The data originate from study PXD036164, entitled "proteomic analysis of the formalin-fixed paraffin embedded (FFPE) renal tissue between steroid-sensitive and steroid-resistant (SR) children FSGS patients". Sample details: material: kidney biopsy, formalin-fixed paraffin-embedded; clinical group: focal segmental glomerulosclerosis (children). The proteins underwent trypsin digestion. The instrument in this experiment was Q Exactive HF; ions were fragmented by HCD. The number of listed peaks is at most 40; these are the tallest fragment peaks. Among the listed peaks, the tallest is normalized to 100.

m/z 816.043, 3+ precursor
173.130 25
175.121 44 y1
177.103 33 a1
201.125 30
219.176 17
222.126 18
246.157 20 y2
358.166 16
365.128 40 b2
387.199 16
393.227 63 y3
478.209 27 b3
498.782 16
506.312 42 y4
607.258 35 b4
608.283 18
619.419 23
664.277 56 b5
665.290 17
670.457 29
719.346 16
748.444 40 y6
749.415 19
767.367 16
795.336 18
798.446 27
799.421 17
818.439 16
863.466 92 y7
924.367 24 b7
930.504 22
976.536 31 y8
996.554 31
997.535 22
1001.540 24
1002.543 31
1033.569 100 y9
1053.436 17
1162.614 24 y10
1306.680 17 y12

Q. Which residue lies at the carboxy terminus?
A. Arginine, symbol R.

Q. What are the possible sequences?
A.
  [Carbamidomethyl]-FC[Carbamidomethyl]LEGMEESGSEGLDELIFAR (90%)

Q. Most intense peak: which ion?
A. That peak, m/z 1033.569, is y9: the last 9 residues (GLDELIFAR), charge 1+.

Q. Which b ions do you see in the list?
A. b2, b3, b4, b5 and b7.

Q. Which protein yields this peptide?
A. Cytosolic non-specific dipeptidase (CNDP2, Q96KP4), residues 160 to 180.